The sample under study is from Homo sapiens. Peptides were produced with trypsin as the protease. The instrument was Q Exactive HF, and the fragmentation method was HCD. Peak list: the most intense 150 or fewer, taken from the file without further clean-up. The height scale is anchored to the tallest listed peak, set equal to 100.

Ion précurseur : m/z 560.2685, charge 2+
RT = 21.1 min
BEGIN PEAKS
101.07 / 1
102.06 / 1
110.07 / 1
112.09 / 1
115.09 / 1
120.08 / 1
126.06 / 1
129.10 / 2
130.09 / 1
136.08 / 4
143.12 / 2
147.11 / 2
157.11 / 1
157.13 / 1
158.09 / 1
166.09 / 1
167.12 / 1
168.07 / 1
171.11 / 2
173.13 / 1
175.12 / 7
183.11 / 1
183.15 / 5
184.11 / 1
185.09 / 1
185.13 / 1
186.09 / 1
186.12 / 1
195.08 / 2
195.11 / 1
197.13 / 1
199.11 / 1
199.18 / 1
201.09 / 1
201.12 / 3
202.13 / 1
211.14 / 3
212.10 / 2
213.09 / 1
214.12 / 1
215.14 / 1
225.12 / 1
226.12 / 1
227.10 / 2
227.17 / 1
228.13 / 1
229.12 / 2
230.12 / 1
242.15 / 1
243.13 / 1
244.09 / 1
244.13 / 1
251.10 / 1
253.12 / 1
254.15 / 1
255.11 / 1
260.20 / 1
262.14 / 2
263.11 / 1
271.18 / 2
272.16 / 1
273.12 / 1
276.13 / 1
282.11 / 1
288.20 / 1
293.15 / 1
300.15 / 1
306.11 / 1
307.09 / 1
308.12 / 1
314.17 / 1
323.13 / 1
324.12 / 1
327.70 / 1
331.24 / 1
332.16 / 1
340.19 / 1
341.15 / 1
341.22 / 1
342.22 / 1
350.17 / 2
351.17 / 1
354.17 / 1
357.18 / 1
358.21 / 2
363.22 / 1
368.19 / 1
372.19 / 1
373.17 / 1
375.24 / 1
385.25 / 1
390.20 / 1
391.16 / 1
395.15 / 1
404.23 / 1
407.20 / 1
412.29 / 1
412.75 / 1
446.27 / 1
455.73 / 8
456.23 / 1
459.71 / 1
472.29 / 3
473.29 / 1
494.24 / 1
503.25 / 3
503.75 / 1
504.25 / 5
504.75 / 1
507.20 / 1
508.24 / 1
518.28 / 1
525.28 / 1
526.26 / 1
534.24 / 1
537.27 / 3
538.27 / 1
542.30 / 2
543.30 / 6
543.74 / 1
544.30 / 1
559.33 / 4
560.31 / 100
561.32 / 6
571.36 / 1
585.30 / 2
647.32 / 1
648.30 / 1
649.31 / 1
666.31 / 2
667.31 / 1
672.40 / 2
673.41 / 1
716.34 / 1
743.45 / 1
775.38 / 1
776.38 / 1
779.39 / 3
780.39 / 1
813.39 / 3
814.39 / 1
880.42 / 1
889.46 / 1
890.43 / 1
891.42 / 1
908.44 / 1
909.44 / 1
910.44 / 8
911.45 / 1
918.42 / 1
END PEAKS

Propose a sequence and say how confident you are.
NPELEFQDK (confidence 99%)

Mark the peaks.
mz,ion
537.27,y4
779.39,y6
503.25,y8(2+)
195.08,b2-NH3
147.11,y1
262.14,y2
129.10,y1-H2O
666.31,y5
212.10,b2
324.12,b3-NH3
648.30,y5-H2O
120.08,Imm-F
890.43,y7-H2O
101.07,Imm-Q
503.75,y8(2+) 13C
908.44,y7
341.15,b3
390.20,y3
780.39,y6 13C
130.09,y1-NH3
373.17,y3-NH3
184.11,a2
102.06,Imm-E
538.27,y4 13C
494.24,y8-H2O(2+)
667.31,y5 13C
372.19,y3-H2O
909.44,y7 13C
649.31,y5-H2O 13C
244.13,y2-H2O
323.13,b3-H2O

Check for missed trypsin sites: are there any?
None were missed.

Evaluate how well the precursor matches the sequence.
Calculated m/z: 560.2695; error: -1.7 ppm.